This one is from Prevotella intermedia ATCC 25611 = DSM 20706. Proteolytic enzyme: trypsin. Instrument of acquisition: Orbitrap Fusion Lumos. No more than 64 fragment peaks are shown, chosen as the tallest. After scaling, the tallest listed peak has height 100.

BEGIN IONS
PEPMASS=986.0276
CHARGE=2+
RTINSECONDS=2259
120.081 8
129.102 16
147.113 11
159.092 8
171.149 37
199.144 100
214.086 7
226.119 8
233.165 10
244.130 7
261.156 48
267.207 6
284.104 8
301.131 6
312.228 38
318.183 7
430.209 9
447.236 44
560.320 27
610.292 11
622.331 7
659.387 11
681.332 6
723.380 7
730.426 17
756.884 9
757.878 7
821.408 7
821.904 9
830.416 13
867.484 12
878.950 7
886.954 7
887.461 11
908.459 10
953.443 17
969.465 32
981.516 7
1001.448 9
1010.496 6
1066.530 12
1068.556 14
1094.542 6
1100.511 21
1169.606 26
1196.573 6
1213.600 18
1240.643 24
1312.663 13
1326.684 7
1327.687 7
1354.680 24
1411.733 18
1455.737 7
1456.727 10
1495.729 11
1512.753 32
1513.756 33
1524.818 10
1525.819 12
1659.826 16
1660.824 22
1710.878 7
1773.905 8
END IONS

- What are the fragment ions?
  147.11 → y1 +K
261.16 → y2 +N
447.24 → y3 +W
560.32 → y4 +I
659.39 → y5 +V
730.43 → y6 +A
867.48 → y7 +H
1068.56 → y9 +SN
1169.61 → y10 +T
1240.64 → y11 +A
1354.68 → y12 +N
1455.74 → y13 +T
1512.75 → y14 +G
756.88 → y14++
1659.83 → y15 +F
830.42 → y15++
886.95 → y16++ +L
199.14 → b2 +VV
312.23 → b3 +L
1312.66 → b13
1411.73 → b14 +V
1524.82 → b15 +I
129.10 → y1-H2O
244.13 → y2-NH3
430.21 → y3-NH3
1495.73 → y14-NH3
821.41 → y15-H2O++
821.90 → y15-NH3++
171.15 → a2
301.13 → int(WN)
318.18 → int(LFG)
120.08 → Imm-F
159.09 → Imm-W
887.46 → y16++ isotope
1513.76 → y14 isotope
1525.82 → b15 isotope
1660.82 → y15 isotope

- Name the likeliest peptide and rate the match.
  VVLFGTNATSNHAVIWNK
Reliability: 0.99
Other contenders: n/a